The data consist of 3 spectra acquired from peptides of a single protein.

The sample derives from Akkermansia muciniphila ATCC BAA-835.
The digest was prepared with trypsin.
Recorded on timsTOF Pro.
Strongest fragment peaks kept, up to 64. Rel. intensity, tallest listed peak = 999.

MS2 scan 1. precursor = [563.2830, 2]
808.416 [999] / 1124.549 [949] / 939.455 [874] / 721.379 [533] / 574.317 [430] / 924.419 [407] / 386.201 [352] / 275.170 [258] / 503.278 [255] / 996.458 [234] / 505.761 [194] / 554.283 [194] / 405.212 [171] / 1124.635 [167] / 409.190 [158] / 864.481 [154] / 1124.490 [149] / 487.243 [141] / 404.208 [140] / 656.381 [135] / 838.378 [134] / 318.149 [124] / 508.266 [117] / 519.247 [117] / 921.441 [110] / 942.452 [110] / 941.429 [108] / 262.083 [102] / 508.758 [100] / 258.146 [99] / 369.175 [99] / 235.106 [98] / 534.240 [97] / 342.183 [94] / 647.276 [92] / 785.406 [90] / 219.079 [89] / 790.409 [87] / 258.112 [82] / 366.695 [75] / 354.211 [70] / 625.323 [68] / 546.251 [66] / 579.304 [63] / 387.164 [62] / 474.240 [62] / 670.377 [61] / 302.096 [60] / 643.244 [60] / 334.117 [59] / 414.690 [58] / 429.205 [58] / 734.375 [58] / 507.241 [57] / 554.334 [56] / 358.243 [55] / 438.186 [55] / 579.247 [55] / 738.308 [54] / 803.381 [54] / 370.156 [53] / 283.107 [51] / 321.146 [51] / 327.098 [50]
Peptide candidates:
1. SVMSFAVEQK	0.99
Fragment ions: int(MS) = 219.079 | int(SF) = 235.106 | y2-NH3 = 258.146 | y2 = 275.170 | b3 = 318.149 | y3-H2O = 386.201 | b4-H2O = 387.164 | y3 = 404.208 | int(SFAV) = 405.212 | y4 = 503.278 | b5-H2O = 534.240 | parent-H2O^2 = 554.283 | y5 = 574.317 | y6 = 721.379 | y7-H2O = 790.409 | y7 = 808.416 | y8-H2O = 921.441 | y8 = 939.455

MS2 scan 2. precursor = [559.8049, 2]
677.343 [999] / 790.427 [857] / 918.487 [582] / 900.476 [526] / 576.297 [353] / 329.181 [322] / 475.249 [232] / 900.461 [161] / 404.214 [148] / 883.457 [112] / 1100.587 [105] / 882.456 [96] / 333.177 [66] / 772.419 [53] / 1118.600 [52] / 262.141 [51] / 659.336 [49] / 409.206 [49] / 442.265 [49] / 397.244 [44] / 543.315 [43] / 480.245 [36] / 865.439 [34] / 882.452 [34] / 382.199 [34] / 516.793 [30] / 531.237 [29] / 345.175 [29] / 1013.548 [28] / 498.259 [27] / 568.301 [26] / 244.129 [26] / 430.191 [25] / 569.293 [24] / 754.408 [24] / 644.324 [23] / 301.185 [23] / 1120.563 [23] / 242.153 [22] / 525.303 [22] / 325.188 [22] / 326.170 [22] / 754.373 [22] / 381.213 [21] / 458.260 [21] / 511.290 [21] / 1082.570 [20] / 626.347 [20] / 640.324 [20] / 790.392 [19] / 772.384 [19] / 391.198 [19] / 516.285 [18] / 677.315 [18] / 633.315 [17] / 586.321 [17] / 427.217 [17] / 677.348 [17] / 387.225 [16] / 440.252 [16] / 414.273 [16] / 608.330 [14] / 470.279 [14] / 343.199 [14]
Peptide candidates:
1. SLQLTTAAADK	0.99
Fragment ions: y2-H2O = 244.129 | y2 = 262.141 | a3 = 301.185 | int(QLT-H2O) = 325.188 | b3 = 329.181 | y3 = 333.177 | int(QLT) = 343.199 | int(TTAA) = 345.175 | int(LTTA) = 387.225 | y4 = 404.214 | a4 = 414.273 | b4 = 442.265 | y5 = 475.249 | y10^2 = 516.285 | b5-H2O = 525.303 | b5 = 543.315 | y6 = 576.297 | b6-H2O = 626.347 | y7-H2O = 659.336 | y7 = 677.348 | y8-H2O = 772.419 | y8 = 790.427 | y9-H2O = 900.476 | y9 = 918.487 | y10-H2O = 1013.548 | parent = 1118.600

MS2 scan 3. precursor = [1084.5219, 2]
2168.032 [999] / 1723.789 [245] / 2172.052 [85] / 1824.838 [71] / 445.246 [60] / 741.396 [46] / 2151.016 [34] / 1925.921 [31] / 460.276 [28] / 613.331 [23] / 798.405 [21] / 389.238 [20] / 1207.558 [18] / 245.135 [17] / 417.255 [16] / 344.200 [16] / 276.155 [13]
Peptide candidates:
1. LMVTPAQGYSNSQAMEALEK	0.99
Fragment ions: y2 = 276.155 | b3 = 344.200 | y3 = 389.238 | b4 = 445.246 | y4 = 460.276 | b6 = 613.331 | b7 = 741.396 | y11 = 1207.558 | y16 = 1723.789 | y17 = 1824.838 | parent = 2168.032

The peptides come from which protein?
Transporter, hydrophobe/amphiphile efflux-1 (HAE1) family (Amuc_2042, B2UP81).

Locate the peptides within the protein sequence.
SLQLTTAAADK (581-591), SVMSFAVEQK (721-730), LMVTPAQGYSNSQAMEALEK (830-849).

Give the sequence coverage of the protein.
4% of the protein: 41 of 1071 residues.